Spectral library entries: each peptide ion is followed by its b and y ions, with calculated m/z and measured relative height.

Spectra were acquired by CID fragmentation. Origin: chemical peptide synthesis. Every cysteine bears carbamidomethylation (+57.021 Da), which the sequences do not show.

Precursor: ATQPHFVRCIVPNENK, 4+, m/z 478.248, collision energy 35
147.113 1 y1+
173.092 9 b2+
195.603 1 y3++
261.156 7 y2+
268.135 1 b5++
301.151 31 b3+
313.172 1 b8+++
350.685 1 y6++
366.515 1 b9+++
377.198 1 y9+++
390.198 2 y3+
391.203 1 b7++
398.203 8 b4+
404.210 17 b10+++
407.227 2 y7++
410.220 1 y10+++
437.233 75 b11+++
459.243 11 y11+++
469.584 30 b12+++
487.242 1 y8++
504.241 4 y4+
504.930 22 y12+++
507.598 1 b13+++
535.262 1 b5+
549.269 3 b9++
550.612 3 b14+++
565.293 1 y9++
579.967 68 y14+++
588.626 20 b15+++
601.294 100 y5+
605.811 52 b10++
613.649 51 y15+++
655.345 33 b11++
682.331 1 b6+
688.361 7 y11++
700.362 2 y6+
703.872 1 b12++
756.891 2 y12++
760.893 3 b13++
781.399 1 b7+
805.417 10 y13++
825.414 1 b14++
869.446 1 y14++
1210.615 1 b10+

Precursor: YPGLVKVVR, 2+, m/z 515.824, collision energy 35
175.119 4 y1+
251.179 1 y4++
261.123 5 b2+
274.187 3 y2+
300.713 3 y5++
318.145 4 b3+
329.700 1 b6++
357.255 2 y6++
373.256 8 y3+
379.234 1 b7++
385.766 27 y7++
431.229 8 b4+
434.292 100 y8++
501.351 19 y4+
530.297 5 b5+
600.419 28 y5+
658.392 2 b6+
713.503 6 y6+
757.461 2 b7+
770.525 32 y7+
856.529 5 b8+
867.577 5 y8+

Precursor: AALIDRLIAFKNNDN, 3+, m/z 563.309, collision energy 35
248.088 1 y2+
256.166 11 b3+
320.692 1 b6++
362.131 1 y3+
369.250 6 b4+
376.172 12 y6++
377.235 21 b7++
411.691 36 y7++
433.777 56 b8++
468.233 13 y8++
469.295 43 b9++
476.174 4 y4+
484.277 2 b5+
524.775 1 y9++
542.829 13 b10++
602.825 4 y10++
604.269 23 y5+
606.877 2 b11++
640.378 6 b6+
660.339 33 y11++
663.898 2 b12++
716.881 49 y12++
720.920 13 b13++
751.337 45 y6+
753.462 56 b7+
773.423 100 y13++
778.433 61 b14++
808.941 3 y14++
822.374 96 y7+
866.546 23 b8+
935.458 4 y8+
937.583 9 b9+
1048.542 1 y9+
1084.651 2 b10+
1212.746 1 b11+

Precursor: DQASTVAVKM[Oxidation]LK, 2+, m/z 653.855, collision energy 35
244.093 44 b2+
260.197 5 y2+
315.130 31 b3+
353.220 7 y6++
402.162 9 b4+
407.232 29 y3+
453.278 12 y8++
496.794 31 y9++
503.210 4 b5+
524.261 6 b10++
532.313 39 y10++
535.327 56 y4+
596.342 68 y11++
602.278 16 b6+
634.396 45 y5+
673.315 10 b7+
705.433 100 y6+
772.384 15 b8+
804.501 55 y7+
900.479 5 b9+
905.549 47 y8+
992.581 59 y9+
1047.514 8 b10+
1063.618 44 y10+
1160.598 13 b11+
1191.677 1 y11+

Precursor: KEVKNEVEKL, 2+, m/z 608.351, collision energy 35
258.145 4 b2+
260.197 14 y2+
300.179 1 b5++
357.213 10 b3+
389.239 7 y3+
478.756 11 b8++
479.782 4 y8++
485.308 11 b4+
488.308 5 y4+
542.803 100 b9++
544.303 19 y9++
599.351 52 b5+
617.350 2 y5+
728.394 11 b6+
731.393 12 y6+
827.462 28 b7+
859.488 10 y7+
956.505 55 b8+
958.557 28 y8+
1084.600 1 b9+
1087.599 17 y9+

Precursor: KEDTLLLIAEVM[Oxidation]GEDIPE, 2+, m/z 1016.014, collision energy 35
358.197 3 y3+
373.172 1 b3+
473.224 1 y4+
474.219 2 b4+
499.300 1 b9++
587.304 5 b5+
602.267 2 y5+
613.356 1 b11++
659.288 4 y6+
700.388 17 b6+
715.384 2 b13++
806.324 6 y7+
813.472 36 b7+
837.419 30 b15++
893.961 13 b16++
905.392 8 y8+
926.556 81 b8+
942.487 33 b17++
997.593 39 b9+
1034.435 3 y9+
1105.472 31 y10+
1126.635 17 b10+
1218.556 17 y11+
1225.704 13 b11+
1331.640 8 y12+
1372.739 9 b12+
1429.761 2 b13+
1444.724 2 y13+
1557.808 1 y14+
1558.803 5 b14+
1658.856 1 y15+
1673.830 5 b15+
1773.883 1 y16+
1786.914 100 b16+
1883.967 1 b17+
1902.925 1 y17+

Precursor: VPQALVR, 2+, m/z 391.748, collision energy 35
175.119 3 y1+
197.128 4 b2+
274.187 2 y2+
293.687 4 y5++
325.187 1 b3+
342.214 100 y6++
387.271 2 y3+
396.224 1 b4+
458.309 8 y4+
509.308 1 b5+
586.367 17 y5+
608.377 1 b6+
683.420 4 y6+

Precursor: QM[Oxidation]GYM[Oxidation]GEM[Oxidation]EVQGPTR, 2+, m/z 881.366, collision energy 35
276.101 2 b2+
276.167 2 y2+
333.123 1 b3+
373.219 15 y3+
430.241 100 y4+
496.186 3 b4+
558.299 89 y5+
560.259 3 y10++
633.776 12 y11++
643.221 3 b5+
657.368 32 y6+
700.243 1 b6+
715.308 6 y12++
743.819 15 y13++
786.410 22 y7+
817.336 22 y14++
829.286 4 b7+
933.446 29 y8+
976.321 2 b8+
1062.488 9 y9+
1105.364 5 b9+
1119.510 63 y10+
1204.432 13 b10+
1266.545 20 y11+
1332.490 13 b11+
1389.512 3 b12+
1429.609 2 y12+
1486.565 18 b13+
1486.630 18 y13+
1587.612 2 b14+

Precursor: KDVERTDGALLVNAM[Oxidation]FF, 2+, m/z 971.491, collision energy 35
313.155 5 y2+
343.198 1 b3+
451.222 3 b8++
460.190 9 y3+
472.240 2 b4+
531.227 6 y4+
543.283 3 b10++
628.341 12 b5+
645.270 18 y5+
649.359 6 b12++
706.381 9 b13++
729.389 7 b6+
735.874 5 y13++
741.899 21 b14++
744.339 21 y6+
800.395 11 y14++
815.417 38 b15++
844.416 84 b7+
857.423 41 y7+
888.951 100 b16++
901.437 6 b8+
907.443 20 y16++
1041.544 4 y9+
1085.559 51 b10+
1098.565 22 y10+
1198.643 51 b11+
1213.592 4 y11+
1297.711 100 b12+
1314.640 4 y12+
1411.754 22 b13+
1470.741 8 y13+
1482.791 18 b14+
1599.784 2 y14+
1629.827 2 b15+
1698.852 4 y15+
1776.895 1 b16+
1813.879 3 y16+

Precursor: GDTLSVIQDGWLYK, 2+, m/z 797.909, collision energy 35
274.103 3 b3+
310.176 14 y2+
387.187 5 b4+
423.260 23 y3+
455.227 1 y7++
474.219 6 b5+
561.303 1 y9++
573.288 20 b6+
604.819 1 y10++
609.340 14 y4+
661.361 8 y11++
666.361 18 y5+
686.372 22 b7+
711.885 7 y12++
769.398 4 y13++
781.388 32 y6+
814.430 7 b8+
909.446 62 y7+
929.457 12 b9+
986.479 8 b10+
1022.531 100 y8+
1121.599 25 y9+
1172.558 20 b11+
1208.631 37 y10+
1285.642 19 b12+
1321.715 1 y11+
1422.763 1 y12+
1448.706 23 b13+